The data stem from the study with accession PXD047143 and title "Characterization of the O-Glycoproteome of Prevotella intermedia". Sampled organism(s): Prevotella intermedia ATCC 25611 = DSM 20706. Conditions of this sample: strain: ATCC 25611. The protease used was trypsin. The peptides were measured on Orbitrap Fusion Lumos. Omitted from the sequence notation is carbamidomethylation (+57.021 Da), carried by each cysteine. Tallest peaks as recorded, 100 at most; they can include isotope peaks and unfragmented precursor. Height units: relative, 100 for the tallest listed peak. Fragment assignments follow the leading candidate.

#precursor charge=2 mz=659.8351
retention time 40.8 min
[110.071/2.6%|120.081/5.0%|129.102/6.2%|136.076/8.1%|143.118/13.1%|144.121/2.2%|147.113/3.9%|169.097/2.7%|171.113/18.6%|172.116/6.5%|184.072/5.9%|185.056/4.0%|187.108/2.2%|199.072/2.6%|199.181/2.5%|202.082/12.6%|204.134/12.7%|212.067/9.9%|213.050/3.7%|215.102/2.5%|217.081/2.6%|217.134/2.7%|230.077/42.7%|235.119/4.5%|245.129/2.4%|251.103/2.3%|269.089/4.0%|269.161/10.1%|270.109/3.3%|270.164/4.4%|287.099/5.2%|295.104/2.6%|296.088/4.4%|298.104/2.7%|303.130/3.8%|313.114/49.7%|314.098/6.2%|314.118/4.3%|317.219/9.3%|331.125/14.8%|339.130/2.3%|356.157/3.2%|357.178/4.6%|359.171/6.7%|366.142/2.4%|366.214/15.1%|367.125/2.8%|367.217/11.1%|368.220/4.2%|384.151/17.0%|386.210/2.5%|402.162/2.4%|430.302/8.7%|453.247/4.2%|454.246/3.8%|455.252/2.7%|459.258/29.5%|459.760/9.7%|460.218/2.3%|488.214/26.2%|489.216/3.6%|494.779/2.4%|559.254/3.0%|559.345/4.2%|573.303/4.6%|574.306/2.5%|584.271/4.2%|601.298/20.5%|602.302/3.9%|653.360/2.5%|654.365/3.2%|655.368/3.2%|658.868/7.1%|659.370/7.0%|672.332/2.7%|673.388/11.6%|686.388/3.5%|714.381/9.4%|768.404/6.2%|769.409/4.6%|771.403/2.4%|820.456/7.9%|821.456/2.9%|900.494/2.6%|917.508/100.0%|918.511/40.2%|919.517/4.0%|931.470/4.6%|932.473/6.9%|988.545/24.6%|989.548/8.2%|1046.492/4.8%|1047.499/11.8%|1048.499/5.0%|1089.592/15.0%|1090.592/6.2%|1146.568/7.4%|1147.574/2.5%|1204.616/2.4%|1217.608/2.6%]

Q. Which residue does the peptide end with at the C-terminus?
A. Residue: lysine (K).

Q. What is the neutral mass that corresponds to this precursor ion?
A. Multiplying (m/z − 1.00728) by 2 gives a neutral mass of 1317.656 Da.

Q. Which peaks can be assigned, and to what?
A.
* 147.113 = y1 +K
* 204.134 = y2 +G
* 317.219 = y3 +L
* 430.302 = y4 +I
* 559.345 = y5 +E
* 673.388 = y6 +N
* 820.456 = y7 +F
* 917.508 = y8 +P
* 459.258 = y8²⁺
* 988.545 = y9 +A
* 494.779 = y9²⁺
* 1089.592 = y10 +T
* 1204.616 = y11 +D
* 230.077 = b2 +ND
* 331.125 = b3 +T
* 402.162 = b4 +A
* 129.102 = y1-H2O
* 187.108 = y2-NH3
* 212.067 = b2-H2O
* 213.050 = b2-NH3
* 313.114 = b3-H2O
* 314.098 = b3-NH3
* 384.151 = b4-H2O
* 202.082 = a2
* 303.130 = a3
* 143.118 = internal LG-CO
* 169.097 = internal AP
* 171.113 = internal LG
* 199.072 = internal DT-H2O
* 217.081 = internal DT
* 217.134 = internal PF-CO
* 245.129 = internal PF
* 357.178 = internal NEI
* 359.171 = internal PFN
* 488.214 = internal PFNE
* 601.298 = internal PFNEI
* 714.381 = internal PFNEIL
* 120.081 = imm(F)
* 144.121 = internal LG-CO+i
* 314.118 = b3-H2O+i
* 459.760 = y8²⁺+i
* 489.216 = internal PFNE+i
* 602.302 = internal PFNEI+i
* 821.456 = y7+i
* 918.511 = y8+i
* 919.517 = y8+2i
* 989.548 = y9+i
* 1090.592 = y10+i

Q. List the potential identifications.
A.
#1 NDTAPFNEILGK - firm, 99%

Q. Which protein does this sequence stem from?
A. Cell division protein ZapA (CTM62_08660, A0A2D3L890), residues 75 to 86 (other genes whose proteins hold it: 1).